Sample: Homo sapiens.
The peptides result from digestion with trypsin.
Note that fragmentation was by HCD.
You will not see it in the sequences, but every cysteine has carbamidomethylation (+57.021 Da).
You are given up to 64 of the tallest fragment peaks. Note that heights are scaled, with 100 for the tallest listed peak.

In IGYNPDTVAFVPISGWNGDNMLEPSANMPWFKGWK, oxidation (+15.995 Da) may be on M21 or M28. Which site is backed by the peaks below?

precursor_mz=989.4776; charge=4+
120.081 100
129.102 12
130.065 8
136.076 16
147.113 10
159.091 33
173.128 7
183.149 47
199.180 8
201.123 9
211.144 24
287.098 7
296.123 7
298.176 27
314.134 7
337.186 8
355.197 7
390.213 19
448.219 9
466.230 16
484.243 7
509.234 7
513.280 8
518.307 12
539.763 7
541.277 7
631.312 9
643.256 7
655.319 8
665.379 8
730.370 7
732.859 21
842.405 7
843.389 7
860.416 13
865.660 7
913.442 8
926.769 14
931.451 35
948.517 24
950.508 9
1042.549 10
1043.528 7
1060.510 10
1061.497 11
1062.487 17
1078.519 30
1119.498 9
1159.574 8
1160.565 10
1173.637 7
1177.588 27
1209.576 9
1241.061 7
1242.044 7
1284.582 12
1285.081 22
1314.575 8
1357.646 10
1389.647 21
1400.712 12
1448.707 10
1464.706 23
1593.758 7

The site of modification is M28; the peptide is IGYNPDTVAFVPISGWNGDNMLEPSANM(+15.99)PWFKGWK. When tested against y12^2 at 732.859, y9 at 1209.576 and y12 at 1464.706, the placement at M28 holds and the placement at M21 does not.

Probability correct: 0.90
Fragment matches:
  120.081 imm(F)
  129.102 y1-H2O
  136.076 imm(Y)
  147.113 y1
  159.091 imm(W)
  173.128 internal-TV-CO
  183.149 internal-PI-CO
  201.123 internal-TV
  211.144 internal-PI
  287.098 internal-NGD
  296.123 internal-PDT-H2O
  298.176 internal-PIS
  314.134 internal-PDT
  355.197 internal-PISG
  390.213 y3
  448.219 b4
  484.243 internal-PDTVA
  518.307 y4
  539.763 y8-NH3^2
  541.277 internal-PISGW
  631.312 internal-PDTVAF
  655.319 internal-PISGWN
  665.379 y5
  732.859 y12^2
  842.405 b8-H2O
  843.389 b8-NH3
  860.416 b8
  913.442 b9-H2O
  926.769 y24^3
  931.451 b9
  948.517 y7
  1060.510 b10-H2O
  1061.497 b10-NH3
  1062.487 y18^2
  1078.519 b10
  1119.498 y19^2
  1159.574 b11-H2O
  1160.565 b11-NH3
  1177.588 b11
  1209.576 y9
  1241.061 y21^2
  1284.582 y22^2
  1285.081 y22^2 isotope
  1357.646 y24-CH4SO^2
  1389.647 y24^2
  1400.712 y12-CH4SO
  1464.706 y12
  1593.758 y13